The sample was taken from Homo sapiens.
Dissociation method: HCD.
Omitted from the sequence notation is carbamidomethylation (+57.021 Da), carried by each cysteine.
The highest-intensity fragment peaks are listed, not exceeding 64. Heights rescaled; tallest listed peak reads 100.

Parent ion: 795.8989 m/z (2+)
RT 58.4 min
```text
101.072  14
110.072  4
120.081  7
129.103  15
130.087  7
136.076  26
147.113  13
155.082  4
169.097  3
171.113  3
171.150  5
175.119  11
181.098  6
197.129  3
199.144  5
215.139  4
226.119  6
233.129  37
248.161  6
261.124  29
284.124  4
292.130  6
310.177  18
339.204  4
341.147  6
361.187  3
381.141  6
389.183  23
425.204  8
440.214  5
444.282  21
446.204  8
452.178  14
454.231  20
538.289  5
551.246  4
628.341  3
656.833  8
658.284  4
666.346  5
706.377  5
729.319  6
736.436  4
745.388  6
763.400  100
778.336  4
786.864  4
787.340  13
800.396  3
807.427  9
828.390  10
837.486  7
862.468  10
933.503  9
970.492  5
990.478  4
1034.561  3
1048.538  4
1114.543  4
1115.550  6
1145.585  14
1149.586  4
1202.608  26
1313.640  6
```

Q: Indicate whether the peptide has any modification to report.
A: No, there is none to report.

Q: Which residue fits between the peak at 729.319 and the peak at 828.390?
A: The step is 99.071; valine (V) has residue mass 99.068 and matches it.

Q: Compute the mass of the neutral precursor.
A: It is 1589.783 Da, since (m/z − 1.00728) × 2 gives that value.

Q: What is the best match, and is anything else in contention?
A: {"PYQGPDAVPGALDYK": "90%"}

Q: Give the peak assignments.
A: 101.072 is imm Q, 129.103 is y1-H2O, 130.087 is y1-NH3, 136.076 is imm Y, 147.113 is y1, 155.082 is internal-GP, 171.113 is internal-AV, 197.129 is internal-VP, 226.119 is internal-PGA, 233.129 is a2, 261.124 is b2, 284.124 is internal-PDA, 292.130 is internal-YQ, 310.177 is y2, 339.204 is internal-PGAL, 341.147 is internal-GPDA, 361.187 is a3, 389.183 is b3, 425.204 is y3, 446.204 is b4, 454.231 is internal-PGALD, 538.289 is y4, 656.833 is y13-H2O++, 658.284 is b6, 666.346 is y6, 729.319 is b7, 745.388 is y7-H2O, 763.400 is y7, 800.396 is a8, 828.390 is b8, 862.468 is y8, 933.503 is y9, 1048.538 is y10, 1145.585 is y11, 1202.608 is y12, 1313.640 is y13-NH3

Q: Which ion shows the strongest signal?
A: Assignment for m/z 763.400: y7, i.e. the last 7 residues (PGALDYK), charge 1+.